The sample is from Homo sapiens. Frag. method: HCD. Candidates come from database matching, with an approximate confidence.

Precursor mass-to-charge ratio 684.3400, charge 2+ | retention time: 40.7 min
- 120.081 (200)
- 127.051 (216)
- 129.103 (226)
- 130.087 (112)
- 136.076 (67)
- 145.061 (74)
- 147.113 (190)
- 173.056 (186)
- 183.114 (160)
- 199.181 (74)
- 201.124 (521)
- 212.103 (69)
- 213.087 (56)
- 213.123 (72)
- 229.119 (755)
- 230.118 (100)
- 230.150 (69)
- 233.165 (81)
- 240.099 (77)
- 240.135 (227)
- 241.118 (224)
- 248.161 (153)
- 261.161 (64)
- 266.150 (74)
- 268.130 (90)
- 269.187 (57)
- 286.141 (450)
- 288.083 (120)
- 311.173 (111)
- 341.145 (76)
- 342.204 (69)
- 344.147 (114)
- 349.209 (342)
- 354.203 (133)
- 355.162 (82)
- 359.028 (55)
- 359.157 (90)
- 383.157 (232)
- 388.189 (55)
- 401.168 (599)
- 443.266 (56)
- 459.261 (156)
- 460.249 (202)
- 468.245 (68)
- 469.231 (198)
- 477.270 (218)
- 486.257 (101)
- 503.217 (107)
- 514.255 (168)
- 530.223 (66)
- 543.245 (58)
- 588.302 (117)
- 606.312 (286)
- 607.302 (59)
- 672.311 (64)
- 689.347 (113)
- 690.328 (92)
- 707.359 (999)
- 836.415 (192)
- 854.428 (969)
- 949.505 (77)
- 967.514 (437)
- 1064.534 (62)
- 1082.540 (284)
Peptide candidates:
1) GDLDLFTEQTTK | 99%
Modifications: none
Elemental formula: C59H94N14O23
Theoretical neutral mass: 1366.6616 Da
Share of listed intensity explained: 76%
Cleavages seen: 10 of 11
Protein match: Stromal membrane-associated protein 1 (SMAP1, Q8IYB5)
Taxon: Homo sapiens
Neutral mass: 1366.665 Da
Order not shown by the fragments: G1-D2
Peak annotations: y6 at 707.359, y7 at 854.428, internal-DL at 229.119, b4 at 401.168, internal-DL-CO at 201.124, b3 at 286.141, y8 at 967.514, y3 at 349.209, y5 at 606.312, y9 at 1082.540, b4-H2O at 383.157, y1-H2O at 129.103, y4 at 477.270, Imm-F at 120.081, y7-H2O at 836.415, y1 at 147.113, b2 at 173.056, b5 at 514.255, y4-H2O at 459.261, y2 at 248.161, y5-H2O at 588.302, internal-DLD at 344.147, y6-H2O at 689.347, y1-NH3 at 130.087, a5 at 486.257, y6-NH3 at 690.328, internal-TEQ at 359.157, b3-H2O at 268.130, internal-LF-CO at 233.165, y8-H2O at 949.505, internal-TEQ-H2O at 341.145, a2 at 145.061, y2-H2O at 230.150, internal-LDL at 342.204, internal-LF at 261.161, y9-H2O at 1064.534